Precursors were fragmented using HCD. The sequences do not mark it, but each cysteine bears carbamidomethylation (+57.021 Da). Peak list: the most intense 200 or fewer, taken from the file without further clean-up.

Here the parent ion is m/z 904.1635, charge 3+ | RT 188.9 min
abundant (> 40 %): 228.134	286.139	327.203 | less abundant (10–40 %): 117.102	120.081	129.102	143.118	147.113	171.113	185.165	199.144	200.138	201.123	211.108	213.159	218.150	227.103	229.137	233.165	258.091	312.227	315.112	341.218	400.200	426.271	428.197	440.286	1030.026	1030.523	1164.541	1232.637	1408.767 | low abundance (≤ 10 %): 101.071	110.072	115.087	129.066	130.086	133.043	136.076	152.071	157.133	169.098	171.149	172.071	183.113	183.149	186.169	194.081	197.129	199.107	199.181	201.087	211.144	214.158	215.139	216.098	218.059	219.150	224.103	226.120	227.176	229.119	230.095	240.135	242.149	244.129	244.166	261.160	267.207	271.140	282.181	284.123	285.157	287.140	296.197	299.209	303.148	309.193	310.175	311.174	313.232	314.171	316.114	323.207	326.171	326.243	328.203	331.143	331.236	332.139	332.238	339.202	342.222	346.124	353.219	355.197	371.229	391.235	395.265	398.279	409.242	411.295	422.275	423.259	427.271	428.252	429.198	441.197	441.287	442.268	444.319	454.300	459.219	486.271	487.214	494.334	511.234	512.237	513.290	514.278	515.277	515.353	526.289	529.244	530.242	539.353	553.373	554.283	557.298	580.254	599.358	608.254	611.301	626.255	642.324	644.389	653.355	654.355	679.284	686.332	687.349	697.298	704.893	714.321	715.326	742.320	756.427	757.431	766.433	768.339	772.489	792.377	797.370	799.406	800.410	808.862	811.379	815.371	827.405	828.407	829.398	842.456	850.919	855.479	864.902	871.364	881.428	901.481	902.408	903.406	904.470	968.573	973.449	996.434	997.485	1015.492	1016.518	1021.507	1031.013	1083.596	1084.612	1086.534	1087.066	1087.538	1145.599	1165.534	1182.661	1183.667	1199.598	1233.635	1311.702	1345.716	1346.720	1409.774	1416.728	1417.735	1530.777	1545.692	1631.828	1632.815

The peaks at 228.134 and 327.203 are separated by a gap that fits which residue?
Subtraction gives 99.069, which matches the residue mass of valine (V) (99.068).

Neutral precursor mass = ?
2709.469 Da, which is the difference m/z − 1.00728 multiplied by 3.

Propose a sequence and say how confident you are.
VQVVIIPCGITNALSEEDKEALIAK, 0.99

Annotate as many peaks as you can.
imm Q = 101.071 | y1-H2O = 129.102 | y1-NH3 = 130.086 | imm C(cam) = 133.043 | y1 = 147.113 | a2 = 200.138 | y2-NH3 = 201.123 | b2-NH3 = 211.108 | y2 = 218.150 | y2+i = 219.150 | b2 = 228.134 | b2+i = 229.137 | a3 = 299.209 | b3-H2O = 309.193 | b3-NH3 = 310.175 | int. VVI = 312.227 | int. VVI+i = 313.232 | int. EAL = 314.171 | int. PCG = 315.112 | int. PCG+i = 316.114 | int. VII = 326.243 | b3 = 327.203 | b3+i = 328.203 | int. CGI = 331.143 | y3 = 331.236 | y3+i = 332.238 | int. SEE = 346.124 | a4 = 398.279 | b4-NH3 = 409.242 | b4 = 426.271 | b4+i = 427.271 | int. IPCG = 428.197 | int. IPCG+i = 429.198 | int. QVVI = 440.286 | int. QVVI+i = 441.287 | int. KEAL = 442.268 | y4 = 444.319 | y5 = 515.353 | int. PCGIT = 529.244 | int. PCGIT+i = 530.242 | b5 = 539.353 | y6 = 644.389 | y7 = 772.489 | y17(2+) = 901.481 | y19-NH3(2+) = 1021.507 | y19(2+) = 1030.026 | y19(2+)+i = 1030.523 | y10 = 1145.599 | y11 = 1232.637 | y11+i = 1233.635 | y12 = 1345.716 | y12+i = 1346.720 | y14 = 1530.777 | y15 = 1631.828